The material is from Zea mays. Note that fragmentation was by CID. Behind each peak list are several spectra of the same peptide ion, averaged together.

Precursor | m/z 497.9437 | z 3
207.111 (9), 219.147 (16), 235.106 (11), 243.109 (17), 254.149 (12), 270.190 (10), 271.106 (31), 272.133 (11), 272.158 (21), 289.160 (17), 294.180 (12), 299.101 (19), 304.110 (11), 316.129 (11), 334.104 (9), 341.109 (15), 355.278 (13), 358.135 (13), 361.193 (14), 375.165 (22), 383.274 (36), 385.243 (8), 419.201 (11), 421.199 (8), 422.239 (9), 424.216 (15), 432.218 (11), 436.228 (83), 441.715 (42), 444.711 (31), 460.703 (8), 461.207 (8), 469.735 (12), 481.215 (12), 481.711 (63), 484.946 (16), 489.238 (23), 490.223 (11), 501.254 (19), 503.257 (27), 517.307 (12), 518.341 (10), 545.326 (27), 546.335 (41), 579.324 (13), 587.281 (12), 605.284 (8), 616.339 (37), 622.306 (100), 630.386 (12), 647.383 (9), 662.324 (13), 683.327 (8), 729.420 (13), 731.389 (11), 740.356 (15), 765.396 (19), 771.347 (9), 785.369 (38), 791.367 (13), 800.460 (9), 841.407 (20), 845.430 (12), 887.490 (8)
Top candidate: RLIYTNDAGEIVK (90%)
Modified residues: none | Cleavages seen: 6 of 12 | Residues the ladder does not order: R1-L2, D7-A8, G9-K13
Marked peaks: 545.326 y(5)+ | 731.389 y(7)+ +DA | 845.430 y(8)+ +N | 270.190 b(2)+ +RL | 383.274 b(3)+ +I | 546.335 b(4)+ +Y | 647.383 b(5)+ +T | 355.278 a(3)+ | 518.341 a(4)+